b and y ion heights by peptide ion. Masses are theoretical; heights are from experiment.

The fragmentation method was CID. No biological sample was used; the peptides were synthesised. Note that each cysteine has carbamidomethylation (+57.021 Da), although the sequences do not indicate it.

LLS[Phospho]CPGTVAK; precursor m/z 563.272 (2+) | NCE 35
218.150 / 11 (y(2))
227.175 / 34 (b(2))
238.147 / 1 (y(5)^2+)
286.674 / 1 (y(6)^2+)
317.218 / 12 (y(3))
366.689 / 3 (y(7)^2+)
394.174 / 20 (b(3))
418.266 / 5 (y(4))
450.188 / 2 (y(8)^2+)
475.287 / 6 (y(5))
506.730 / 21 (y(9)^2+)
554.204 / 53 (b(4))
572.340 / 85 (y(6))
732.371 / 36 (y(7))
899.369 / 100 (y(8))
908.395 / 3 (b(8))
979.432 / 2 (b(9))
1012.453 / 3 (y(9))

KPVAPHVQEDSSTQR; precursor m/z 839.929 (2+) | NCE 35
325.223 / 4 (b(3))
396.261 / 37 (b(4))
404.225 / 4 (y(3))
475.712 / 6 (y(8)^2+)
491.257 / 9 (y(4))
493.313 / 4 (b(5))
551.288 / 6 (b(10)^2+)
578.289 / 53 (y(5))
593.776 / 10 (y(10)^2+)
642.302 / 21 (y(11)^2+)
677.821 / 9 (y(12)^2+)
693.316 / 22 (y(6))
727.355 / 22 (y(13)^2+)
729.441 / 9 (b(7))
775.882 / 26 (y(14)^2+)
822.359 / 68 (y(7))
857.499 / 6 (b(8))
950.417 / 12 (y(8))
986.542 / 4 (b(9))
1049.486 / 9 (y(9))
1101.569 / 31 (b(10))
1186.545 / 4 (y(10))
1283.597 / 100 (y(11))
1354.635 / 38 (y(12))
1453.703 / 3 (y(13))
1504.739 / 4 (b(14))

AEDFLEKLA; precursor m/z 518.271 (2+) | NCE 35
201.087 / 12 (b(2))
203.139 / 7 (y(2))
316.114 / 7 (b(3))
331.234 / 13 (y(3))
417.206 / 7 (b(7)^2+)
418.232 / 6 (y(7)^2+)
460.277 / 100 (y(4))
463.182 / 7 (b(4))
473.748 / 36 (b(8)^2+)
482.753 / 6 (y(8)^2+)
573.361 / 14 (y(5))
576.266 / 12 (b(5))
705.309 / 14 (b(6))
720.429 / 8 (y(6))
833.404 / 23 (b(7))
835.456 / 33 (y(7))
946.488 / 16 (b(8))

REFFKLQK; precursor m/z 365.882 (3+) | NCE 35
147.113 / 28 (y(1))
194.631 / 22 (y(3)^2+)
258.679 / 25 (y(4)^2+)
275.171 / 6 (y(2))
286.151 / 54 (b(2))
290.648 / 2 (b(4)^2+)
332.213 / 12 (y(5)^2+)
354.695 / 18 (b(5)^2+)
388.255 / 92 (y(3))
405.747 / 46 (y(6)^2+)
411.237 / 25 (b(6)^2+)
433.219 / 86 (b(3))
470.269 / 1 (y(7)^2+)
475.266 / 36 (b(7)^2+)
516.350 / 35 (y(4))
580.288 / 100 (b(4))
663.419 / 5 (y(5))
708.383 / 15 (b(5))
810.487 / 1 (y(6))
821.467 / 6 (b(6))

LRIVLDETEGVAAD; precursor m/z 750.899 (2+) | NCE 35
270.192 / 3 (b(2))
276.119 / 10 (y(3))
375.187 / 2 (y(4))
383.277 / 1 (b(3))
420.253 / 1 (b(7)^2+)
432.209 / 3 (y(5))
470.777 / 2 (b(8)^2+)
482.345 / 8 (b(4))
535.298 / 4 (b(9)^2+)
561.251 / 9 (y(6))
563.809 / 6 (b(10)^2+)
595.429 / 12 (b(5))
613.343 / 25 (b(11)^2+)
648.862 / 66 (b(12)^2+)
662.299 / 14 (y(7))
684.380 / 100 (b(13)^2+)
694.357 / 17 (y(13)^2+)
710.456 / 15 (b(6))
791.342 / 3 (y(8))
839.499 / 11 (b(7))
906.369 / 4 (y(9))
940.546 / 7 (b(8))
1019.453 / 6 (y(10))
1069.589 / 13 (b(9))
1118.521 / 1 (y(11))
1126.610 / 6 (b(10))
1225.679 / 63 (b(11))
1231.605 / 1 (y(12))
1296.716 / 8 (b(12))

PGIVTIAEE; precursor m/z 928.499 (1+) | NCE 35
268.166 / 8 (b(3))
348.140 / 1 (y(3))
367.234 / 39 (b(4))
461.224 / 3 (y(4))
468.282 / 34 (b(5))
562.272 / 23 (y(5))
581.366 / 67 (b(6))
652.403 / 67 (b(7))
661.340 / 7 (y(6))
781.445 / 100 (b(8))
831.446 / 1 (y(8))

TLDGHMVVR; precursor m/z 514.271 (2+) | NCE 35
175.119 / 6 (y(1))
215.139 / 12 (b(2))
274.187 / 7 (y(2))
321.181 / 12 (y(5)^2+)
330.166 / 10 (b(3))
349.692 / 14 (y(6)^2+)
373.256 / 14 (y(3))
407.205 / 92 (y(7)^2+)
427.215 / 1 (b(8)^2+)
463.747 / 22 (y(8)^2+)
504.296 / 39 (y(4))
524.246 / 6 (b(5))
641.355 / 15 (y(5))
655.287 / 7 (b(6))
698.377 / 33 (y(6))
754.355 / 7 (b(7))
813.404 / 100 (y(7))
853.424 / 10 (b(8))